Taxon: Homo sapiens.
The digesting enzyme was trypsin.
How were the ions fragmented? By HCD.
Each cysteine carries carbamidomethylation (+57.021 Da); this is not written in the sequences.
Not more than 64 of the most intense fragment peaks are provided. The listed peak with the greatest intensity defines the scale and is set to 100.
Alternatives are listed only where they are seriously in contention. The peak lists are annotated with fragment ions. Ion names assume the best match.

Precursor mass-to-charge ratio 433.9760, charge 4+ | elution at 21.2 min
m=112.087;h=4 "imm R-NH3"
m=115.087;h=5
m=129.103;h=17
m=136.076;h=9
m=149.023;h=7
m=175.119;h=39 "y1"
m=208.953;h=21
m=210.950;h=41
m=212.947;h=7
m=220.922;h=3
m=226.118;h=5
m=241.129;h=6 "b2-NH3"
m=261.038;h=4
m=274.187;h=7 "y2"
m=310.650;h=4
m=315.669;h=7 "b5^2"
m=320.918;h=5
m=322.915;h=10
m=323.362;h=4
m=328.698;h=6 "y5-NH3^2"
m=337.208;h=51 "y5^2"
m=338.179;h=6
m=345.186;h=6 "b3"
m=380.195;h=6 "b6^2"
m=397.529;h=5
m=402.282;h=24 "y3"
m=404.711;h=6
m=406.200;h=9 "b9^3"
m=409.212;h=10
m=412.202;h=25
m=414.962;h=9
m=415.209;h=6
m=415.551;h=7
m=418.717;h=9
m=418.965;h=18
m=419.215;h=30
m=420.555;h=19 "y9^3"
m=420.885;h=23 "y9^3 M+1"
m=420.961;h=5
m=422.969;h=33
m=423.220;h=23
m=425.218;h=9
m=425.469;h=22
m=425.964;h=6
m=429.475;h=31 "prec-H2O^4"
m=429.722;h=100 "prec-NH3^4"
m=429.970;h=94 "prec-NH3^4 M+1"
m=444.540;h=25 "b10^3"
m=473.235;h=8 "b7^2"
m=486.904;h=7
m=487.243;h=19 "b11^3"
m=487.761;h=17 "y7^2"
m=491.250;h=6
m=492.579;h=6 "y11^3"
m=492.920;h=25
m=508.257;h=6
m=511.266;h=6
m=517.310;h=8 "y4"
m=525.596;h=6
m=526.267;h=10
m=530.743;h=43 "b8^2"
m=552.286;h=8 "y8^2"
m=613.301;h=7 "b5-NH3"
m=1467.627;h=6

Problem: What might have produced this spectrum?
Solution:
  TRSEREWDRDKVR [confident, 99%]

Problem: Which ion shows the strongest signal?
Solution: Peak at m/z 429.722, assigned prec-NH3^4: the whole peptide after loss of ammonia.

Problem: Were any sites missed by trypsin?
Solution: n = 4; after R2, R5, R9 and K11.

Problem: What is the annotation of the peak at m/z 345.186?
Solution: The ion b3 accounts for m/z 345.186: the first 3 residues (TRS), charge 1+.

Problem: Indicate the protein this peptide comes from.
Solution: Apoptotic chromatin condensation inducer in the nucleus (ACIN1, Q9UKV3), residues 1159 to 1171.